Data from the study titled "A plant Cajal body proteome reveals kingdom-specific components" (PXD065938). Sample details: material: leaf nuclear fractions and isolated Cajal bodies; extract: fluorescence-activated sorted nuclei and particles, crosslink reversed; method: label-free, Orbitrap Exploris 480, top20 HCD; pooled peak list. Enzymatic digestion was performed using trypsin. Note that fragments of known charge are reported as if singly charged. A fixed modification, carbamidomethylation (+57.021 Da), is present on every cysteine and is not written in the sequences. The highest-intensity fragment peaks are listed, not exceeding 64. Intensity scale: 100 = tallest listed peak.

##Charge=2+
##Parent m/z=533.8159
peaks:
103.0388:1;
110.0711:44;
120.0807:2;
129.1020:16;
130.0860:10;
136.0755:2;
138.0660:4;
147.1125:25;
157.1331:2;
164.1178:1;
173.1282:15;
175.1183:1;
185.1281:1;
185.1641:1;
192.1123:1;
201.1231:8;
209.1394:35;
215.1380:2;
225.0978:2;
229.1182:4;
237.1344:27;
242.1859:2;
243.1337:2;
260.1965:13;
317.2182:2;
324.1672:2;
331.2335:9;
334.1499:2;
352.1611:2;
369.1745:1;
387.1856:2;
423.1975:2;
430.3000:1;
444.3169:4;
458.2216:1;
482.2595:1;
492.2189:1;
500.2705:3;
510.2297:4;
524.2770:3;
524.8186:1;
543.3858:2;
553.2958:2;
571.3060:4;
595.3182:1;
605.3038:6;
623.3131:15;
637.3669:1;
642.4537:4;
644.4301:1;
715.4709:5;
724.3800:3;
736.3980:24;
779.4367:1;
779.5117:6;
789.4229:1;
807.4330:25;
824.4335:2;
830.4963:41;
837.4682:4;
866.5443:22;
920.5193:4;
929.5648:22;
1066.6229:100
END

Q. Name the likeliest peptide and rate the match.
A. HVDASILALK
Match probability: 0.99
Could also be: none found

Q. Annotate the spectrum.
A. 110.0711 immonium H; 129.1020 y1-H2O+; 130.0860 y1-NH3+; 147.1125 y1+; 157.1331 int. LA-CO; 173.1282 int. SI-CO; 185.1281 int. LA; 201.1231 int. SI; 209.1394 a2+; 237.1344 b2+; 242.1859 y2-H2O+; 260.1965 y2+; 324.1672 a3+; 331.2335 y3+; 334.1499 b3-H2O+; 352.1611 b3+; 387.1856 int. DASI; 423.1975 b4+; 444.3169 y4+; 492.2189 b5-H2O+; 510.2297 b5+; 595.3182 a6+; 605.3038 b6-H2O+; 623.3131 b6+; 644.4301 y6+; 715.4709 y7+; 736.3980 b7+; 779.4367 a8+; 789.4229 b8-H2O+; 807.4330 b8+; 830.4963 y8+; 920.5193 b9+; 929.5648 y9+; 1066.6229 p+